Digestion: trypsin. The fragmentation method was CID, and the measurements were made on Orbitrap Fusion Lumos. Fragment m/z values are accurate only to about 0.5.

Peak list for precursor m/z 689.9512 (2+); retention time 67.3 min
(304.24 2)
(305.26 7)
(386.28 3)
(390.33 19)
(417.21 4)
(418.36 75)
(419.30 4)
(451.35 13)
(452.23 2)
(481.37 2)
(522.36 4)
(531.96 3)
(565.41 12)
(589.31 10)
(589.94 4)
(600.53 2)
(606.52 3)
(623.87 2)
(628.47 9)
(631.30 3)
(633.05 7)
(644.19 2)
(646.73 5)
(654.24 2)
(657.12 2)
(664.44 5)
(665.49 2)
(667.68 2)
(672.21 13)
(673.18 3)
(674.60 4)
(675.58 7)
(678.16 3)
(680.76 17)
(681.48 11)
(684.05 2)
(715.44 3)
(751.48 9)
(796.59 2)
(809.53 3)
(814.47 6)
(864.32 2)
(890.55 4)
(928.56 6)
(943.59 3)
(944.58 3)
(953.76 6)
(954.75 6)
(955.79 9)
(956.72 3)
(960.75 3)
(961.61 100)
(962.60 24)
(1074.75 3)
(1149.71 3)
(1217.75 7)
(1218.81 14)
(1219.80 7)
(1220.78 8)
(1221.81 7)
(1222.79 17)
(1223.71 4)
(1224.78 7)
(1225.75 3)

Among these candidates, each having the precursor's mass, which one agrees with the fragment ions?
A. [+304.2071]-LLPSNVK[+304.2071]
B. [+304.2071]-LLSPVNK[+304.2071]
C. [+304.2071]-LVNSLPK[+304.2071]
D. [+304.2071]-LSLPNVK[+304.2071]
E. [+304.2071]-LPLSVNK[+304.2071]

Option E. Ion matches (b and y): 9 for A, 9 for B, 6 for C, 7 for D and 12 for E.

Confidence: 99%
Assignments:
  390.33 a1
  418.36 b1
  419.30 b1 isotope
  451.35 y1
  452.23 y1 isotope
  481.37 y6^2
  565.41 y2
  600.53 a3
  628.47 b3
  664.44 y3
  665.49 y3 isotope
  680.76 parent-H2O^2
  715.44 b4
  751.48 y4
  796.59 b5-H2O
  814.47 b5
  928.56 b6
  943.59 y6-H2O
  944.58 y6-NH3
  961.61 y6
  962.60 y6 isotope